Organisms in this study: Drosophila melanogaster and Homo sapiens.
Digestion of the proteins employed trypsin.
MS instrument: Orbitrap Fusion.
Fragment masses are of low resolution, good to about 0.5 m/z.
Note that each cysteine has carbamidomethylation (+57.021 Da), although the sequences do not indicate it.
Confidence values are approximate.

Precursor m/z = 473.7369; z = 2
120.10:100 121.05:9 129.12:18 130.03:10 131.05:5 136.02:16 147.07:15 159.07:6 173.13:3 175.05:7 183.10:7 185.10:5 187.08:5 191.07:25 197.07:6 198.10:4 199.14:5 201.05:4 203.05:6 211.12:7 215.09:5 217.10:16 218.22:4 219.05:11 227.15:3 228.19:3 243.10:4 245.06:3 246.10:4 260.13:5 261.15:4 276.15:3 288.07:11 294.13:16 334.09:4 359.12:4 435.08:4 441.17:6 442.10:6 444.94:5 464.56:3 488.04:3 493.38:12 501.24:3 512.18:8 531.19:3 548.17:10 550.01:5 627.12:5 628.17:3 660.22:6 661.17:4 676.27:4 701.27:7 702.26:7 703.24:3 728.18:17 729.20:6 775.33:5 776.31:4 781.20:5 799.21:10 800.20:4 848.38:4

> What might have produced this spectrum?
FATDAFFK
ID confidence: confident, 99%
Also possible: none in contention

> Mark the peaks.
129.12 y1-18; 147.07 y1; 191.07 a2; 201.05 b2-18; 219.05 b2; 276.15 y2-18; 294.13 y2; 435.08 b4; 441.17 y3; 512.18 y4; 728.18 y6; 729.20 y6 M+1; 799.21 y7

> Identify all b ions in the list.
b2 and b4.

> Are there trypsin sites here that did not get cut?
No missed sites.